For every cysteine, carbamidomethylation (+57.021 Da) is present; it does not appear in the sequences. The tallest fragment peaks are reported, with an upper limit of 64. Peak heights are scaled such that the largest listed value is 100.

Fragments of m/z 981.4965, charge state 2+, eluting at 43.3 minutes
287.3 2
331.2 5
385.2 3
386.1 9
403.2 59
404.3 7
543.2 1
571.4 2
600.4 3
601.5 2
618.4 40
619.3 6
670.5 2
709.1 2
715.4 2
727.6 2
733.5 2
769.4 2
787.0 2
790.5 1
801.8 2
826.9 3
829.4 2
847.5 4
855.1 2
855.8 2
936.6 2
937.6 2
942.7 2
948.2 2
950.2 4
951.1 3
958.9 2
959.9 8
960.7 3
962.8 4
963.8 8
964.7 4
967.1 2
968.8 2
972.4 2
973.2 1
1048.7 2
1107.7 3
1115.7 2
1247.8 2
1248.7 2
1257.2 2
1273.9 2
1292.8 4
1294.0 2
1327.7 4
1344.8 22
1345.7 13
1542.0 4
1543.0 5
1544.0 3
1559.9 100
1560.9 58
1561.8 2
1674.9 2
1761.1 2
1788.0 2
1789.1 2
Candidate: RMDPAVGQFLGGDASATLR
Reliability: almost certain, 99%
Error: -0.2 ppm | Matched intensity: 78% | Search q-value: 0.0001 | Taxon: Trypanosoma brucei | Order not shown by the fragments: R1-D3, P4-V6, F9-L10, A14-R19
Peak identities:
618.4: y6+
733.5: y7+
790.5: y8+
847.5: y9+
1107.7: y11+
1292.8: y13+
1559.9: y16+
403.2: b3+
727.6: b7+
1115.7: b10+
1344.8: b13+
600.4: y6-H2O+
1542.0: y16-H2O+
1543.0: y16-NH3+
385.2: b3-H2O+
386.1: b3-NH3+
1327.7: b13-NH3+
404.3: b3+ 13C
619.3: y6+ 13C
1294.0: y13+ 13C
1345.7: b13+ 13C
1544.0: y16-NH3+ 13C
1560.9: y16+ 13C

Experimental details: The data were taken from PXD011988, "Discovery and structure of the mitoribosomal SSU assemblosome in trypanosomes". Sample source (organism): Trypanosoma brucei brucei TREU927. The sample: strain: TREU927; material: affinity-purified mitoribosomal small subunit assembly intermediate. Proteolytic enzyme: trypsin. Measured on LTQ Orbitrap Elite. Low-resolution MS/MS; allow 0.5 m/z on fragment masses.